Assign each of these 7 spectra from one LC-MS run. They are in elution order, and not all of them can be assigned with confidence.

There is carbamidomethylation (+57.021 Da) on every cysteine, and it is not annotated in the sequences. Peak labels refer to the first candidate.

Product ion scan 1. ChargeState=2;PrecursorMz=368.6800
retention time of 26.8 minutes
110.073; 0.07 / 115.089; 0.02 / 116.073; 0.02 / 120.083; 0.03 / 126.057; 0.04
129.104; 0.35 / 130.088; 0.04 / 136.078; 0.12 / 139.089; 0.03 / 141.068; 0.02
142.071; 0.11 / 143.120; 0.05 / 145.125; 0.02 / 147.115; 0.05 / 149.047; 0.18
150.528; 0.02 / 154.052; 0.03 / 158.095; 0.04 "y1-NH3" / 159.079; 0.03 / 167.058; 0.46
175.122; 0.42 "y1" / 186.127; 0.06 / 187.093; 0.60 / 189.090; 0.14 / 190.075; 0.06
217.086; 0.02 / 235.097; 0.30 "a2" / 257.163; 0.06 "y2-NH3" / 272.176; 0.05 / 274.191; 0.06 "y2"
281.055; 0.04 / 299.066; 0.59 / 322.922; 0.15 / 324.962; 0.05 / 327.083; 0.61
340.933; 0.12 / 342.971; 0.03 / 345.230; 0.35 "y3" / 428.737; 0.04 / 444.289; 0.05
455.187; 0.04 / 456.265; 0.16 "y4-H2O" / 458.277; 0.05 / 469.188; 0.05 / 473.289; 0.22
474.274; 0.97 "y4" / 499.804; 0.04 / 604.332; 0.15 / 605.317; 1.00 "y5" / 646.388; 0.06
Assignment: MMQ(+0.98)AVR - confident
Theoretical neutral mass: 735.3408 Da | Mass error: +6.3 ppm | Precursor neutral mass: 735.345 Da

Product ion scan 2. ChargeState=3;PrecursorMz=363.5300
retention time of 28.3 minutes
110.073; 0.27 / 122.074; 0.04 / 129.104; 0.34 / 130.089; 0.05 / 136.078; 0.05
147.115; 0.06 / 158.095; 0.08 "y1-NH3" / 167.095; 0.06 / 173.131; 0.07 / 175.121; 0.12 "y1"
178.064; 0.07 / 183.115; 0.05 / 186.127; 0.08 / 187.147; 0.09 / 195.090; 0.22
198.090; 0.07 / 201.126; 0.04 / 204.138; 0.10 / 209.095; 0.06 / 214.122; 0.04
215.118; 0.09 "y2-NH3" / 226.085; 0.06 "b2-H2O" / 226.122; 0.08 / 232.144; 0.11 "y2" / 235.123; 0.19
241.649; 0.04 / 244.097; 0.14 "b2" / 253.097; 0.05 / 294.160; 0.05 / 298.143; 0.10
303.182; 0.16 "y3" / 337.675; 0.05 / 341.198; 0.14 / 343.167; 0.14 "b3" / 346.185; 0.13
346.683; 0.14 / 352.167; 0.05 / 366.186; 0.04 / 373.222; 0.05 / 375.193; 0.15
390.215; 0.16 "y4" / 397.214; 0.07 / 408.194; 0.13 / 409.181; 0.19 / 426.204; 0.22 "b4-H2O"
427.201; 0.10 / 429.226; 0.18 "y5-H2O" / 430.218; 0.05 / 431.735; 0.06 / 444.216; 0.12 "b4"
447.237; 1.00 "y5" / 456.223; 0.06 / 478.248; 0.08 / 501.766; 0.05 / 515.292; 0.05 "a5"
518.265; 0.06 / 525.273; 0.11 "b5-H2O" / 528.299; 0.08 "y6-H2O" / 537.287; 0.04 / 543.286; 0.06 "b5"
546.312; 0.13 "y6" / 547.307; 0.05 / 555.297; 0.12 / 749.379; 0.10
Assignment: QDVTVVGSAGR - confident
Theoretical neutral mass: 1087.5622 Da | Mass error: +5.5 ppm | Precursor neutral mass: 1087.568 Da

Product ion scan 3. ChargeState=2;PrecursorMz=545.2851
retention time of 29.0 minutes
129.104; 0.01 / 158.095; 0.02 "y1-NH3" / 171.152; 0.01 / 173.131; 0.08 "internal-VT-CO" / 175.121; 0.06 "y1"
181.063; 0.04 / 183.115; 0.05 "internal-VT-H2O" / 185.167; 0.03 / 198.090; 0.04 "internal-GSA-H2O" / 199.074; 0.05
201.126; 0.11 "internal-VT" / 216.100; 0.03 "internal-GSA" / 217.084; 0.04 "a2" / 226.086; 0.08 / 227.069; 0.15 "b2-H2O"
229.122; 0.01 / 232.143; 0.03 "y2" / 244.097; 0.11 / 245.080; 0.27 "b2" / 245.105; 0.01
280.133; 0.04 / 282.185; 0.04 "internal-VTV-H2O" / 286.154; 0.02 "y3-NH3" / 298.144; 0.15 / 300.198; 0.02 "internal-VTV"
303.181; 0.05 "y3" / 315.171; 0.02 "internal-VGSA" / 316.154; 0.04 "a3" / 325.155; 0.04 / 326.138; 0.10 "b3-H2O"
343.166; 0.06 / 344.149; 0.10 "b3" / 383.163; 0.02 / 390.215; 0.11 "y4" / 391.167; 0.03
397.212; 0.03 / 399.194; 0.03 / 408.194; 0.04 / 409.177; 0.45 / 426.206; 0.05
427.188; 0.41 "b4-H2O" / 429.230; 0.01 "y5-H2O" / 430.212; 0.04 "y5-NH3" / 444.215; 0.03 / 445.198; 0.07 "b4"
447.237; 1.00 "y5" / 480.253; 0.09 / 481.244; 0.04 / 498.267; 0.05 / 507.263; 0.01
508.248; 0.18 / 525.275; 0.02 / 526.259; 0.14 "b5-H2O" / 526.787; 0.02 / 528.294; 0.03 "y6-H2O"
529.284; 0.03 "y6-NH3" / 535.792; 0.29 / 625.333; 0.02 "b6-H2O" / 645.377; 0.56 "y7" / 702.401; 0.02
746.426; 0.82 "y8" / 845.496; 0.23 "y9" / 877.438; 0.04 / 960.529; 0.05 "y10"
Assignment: Q(+0.98)DVTVVGSAGR - tentative; QDVTVVGSAGR selected as M+1 - tentative
Precursor neutral mass: 1088.556 Da

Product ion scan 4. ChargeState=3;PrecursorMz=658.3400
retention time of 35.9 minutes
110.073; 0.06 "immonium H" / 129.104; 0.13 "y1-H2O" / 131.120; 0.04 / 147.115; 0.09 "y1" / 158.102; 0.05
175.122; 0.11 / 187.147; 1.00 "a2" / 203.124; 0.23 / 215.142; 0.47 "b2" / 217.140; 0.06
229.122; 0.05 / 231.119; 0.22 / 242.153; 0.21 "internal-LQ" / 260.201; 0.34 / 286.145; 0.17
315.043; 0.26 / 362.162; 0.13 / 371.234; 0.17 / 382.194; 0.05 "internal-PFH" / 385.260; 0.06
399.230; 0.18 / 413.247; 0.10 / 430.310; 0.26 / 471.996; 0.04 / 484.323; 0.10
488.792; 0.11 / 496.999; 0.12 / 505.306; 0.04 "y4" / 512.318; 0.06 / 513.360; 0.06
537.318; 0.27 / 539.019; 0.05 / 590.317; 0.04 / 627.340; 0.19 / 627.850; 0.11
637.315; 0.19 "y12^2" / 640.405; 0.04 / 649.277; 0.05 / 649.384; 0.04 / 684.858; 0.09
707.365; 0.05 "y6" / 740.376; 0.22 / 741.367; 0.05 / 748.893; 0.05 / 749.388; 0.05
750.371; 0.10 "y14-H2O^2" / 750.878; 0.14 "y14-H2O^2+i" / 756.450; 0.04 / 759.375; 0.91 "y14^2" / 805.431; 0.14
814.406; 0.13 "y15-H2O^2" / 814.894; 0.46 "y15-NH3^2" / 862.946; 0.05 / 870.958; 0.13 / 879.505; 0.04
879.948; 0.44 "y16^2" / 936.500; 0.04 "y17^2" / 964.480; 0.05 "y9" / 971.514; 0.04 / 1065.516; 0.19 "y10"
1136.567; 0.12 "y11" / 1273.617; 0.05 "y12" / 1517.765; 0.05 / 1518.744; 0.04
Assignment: TLLQPFHATGAESDKTEK - fairly confident
Theoretical neutral mass: 1971.9902 Da | Mass error: +4.1 ppm | Precursor neutral mass: 1971.998 Da

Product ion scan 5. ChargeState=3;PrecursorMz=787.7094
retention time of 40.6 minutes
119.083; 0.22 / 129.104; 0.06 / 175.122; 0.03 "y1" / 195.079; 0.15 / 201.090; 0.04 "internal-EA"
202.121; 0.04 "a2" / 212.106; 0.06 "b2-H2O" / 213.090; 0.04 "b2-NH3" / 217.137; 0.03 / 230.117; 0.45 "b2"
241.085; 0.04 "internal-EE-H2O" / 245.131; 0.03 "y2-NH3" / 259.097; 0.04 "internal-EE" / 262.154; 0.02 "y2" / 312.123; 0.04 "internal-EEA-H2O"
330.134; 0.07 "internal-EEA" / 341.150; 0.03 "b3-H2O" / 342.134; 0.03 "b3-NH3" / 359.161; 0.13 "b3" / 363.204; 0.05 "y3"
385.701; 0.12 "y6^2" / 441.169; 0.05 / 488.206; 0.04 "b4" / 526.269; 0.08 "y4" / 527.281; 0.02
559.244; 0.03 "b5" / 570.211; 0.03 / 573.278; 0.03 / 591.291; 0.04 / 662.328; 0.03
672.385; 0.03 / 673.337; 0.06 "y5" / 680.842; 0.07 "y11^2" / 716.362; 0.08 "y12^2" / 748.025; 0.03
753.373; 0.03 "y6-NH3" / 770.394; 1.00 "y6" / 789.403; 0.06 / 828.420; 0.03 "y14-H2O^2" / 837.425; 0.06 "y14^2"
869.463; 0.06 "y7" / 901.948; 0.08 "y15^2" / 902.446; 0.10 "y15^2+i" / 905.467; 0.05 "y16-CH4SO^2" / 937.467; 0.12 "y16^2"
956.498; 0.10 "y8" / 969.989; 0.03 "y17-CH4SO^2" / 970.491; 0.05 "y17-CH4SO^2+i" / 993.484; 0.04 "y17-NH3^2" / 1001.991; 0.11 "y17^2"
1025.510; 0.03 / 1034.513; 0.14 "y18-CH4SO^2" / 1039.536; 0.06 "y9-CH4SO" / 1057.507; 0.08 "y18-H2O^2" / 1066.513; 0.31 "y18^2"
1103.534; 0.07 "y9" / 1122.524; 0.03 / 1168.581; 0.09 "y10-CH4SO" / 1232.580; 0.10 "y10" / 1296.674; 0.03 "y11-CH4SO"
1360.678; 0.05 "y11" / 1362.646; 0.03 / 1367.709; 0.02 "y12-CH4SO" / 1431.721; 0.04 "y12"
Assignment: TQEEAEELAKEM(+15.99)SVPFYTSR - confident
Theoretical neutral mass: 2360.0842 Da | Mass error: +9.4 ppm | Precursor neutral mass: 2360.106 Da

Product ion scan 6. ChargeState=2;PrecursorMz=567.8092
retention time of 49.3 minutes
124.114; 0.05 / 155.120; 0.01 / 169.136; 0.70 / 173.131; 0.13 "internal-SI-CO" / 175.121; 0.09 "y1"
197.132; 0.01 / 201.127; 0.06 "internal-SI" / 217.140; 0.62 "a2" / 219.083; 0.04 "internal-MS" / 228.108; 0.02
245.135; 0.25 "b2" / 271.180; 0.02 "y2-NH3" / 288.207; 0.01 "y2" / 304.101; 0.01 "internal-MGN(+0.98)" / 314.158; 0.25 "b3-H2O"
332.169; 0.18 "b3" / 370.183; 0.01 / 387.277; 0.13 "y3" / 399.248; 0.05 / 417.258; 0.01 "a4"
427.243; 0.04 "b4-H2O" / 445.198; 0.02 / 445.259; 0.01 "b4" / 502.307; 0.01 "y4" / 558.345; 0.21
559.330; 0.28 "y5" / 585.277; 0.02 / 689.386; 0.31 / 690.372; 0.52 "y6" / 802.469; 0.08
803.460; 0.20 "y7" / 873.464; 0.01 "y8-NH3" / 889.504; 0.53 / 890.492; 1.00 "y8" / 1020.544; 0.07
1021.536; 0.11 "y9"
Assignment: LMSIMGN(+0.98)VLR - confident
Theoretical neutral mass: 1133.5937 Da | Mass error: +8.9 ppm | Precursor neutral mass: 1133.604 Da

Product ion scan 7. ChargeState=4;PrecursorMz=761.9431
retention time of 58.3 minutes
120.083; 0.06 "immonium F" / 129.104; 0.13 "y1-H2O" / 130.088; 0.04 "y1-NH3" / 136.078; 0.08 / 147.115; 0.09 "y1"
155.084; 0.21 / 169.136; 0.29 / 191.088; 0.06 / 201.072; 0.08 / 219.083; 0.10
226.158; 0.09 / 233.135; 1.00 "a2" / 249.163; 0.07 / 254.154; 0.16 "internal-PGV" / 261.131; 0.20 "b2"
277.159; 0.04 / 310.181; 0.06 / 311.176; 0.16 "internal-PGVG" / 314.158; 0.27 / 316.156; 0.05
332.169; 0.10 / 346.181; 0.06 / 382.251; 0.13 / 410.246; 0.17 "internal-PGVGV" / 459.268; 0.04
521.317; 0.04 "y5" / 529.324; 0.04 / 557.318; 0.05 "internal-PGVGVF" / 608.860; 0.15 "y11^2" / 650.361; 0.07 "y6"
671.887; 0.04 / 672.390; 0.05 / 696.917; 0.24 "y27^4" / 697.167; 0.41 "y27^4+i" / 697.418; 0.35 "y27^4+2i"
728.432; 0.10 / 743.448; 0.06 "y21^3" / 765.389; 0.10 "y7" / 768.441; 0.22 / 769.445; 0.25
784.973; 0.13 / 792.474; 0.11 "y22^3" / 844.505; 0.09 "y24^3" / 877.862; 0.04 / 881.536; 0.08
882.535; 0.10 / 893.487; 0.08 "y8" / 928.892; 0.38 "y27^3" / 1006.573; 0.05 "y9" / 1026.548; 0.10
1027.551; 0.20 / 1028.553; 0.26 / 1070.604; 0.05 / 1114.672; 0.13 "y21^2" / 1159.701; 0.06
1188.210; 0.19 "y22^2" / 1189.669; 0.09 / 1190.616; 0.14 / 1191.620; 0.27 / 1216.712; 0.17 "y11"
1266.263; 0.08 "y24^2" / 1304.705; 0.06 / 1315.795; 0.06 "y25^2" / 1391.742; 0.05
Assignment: M(+15.99)LPGVGVFGTSLTARVIIPLLKDEGFAVK - fairly confident
Theoretical neutral mass: 3043.7144 Da | Mass error: +9.5 ppm | Precursor neutral mass: 3043.743 Da

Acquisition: Origin (species): Homo sapiens. Proteins were cut into peptides with trypsin. Method used for fragmentation: HCD.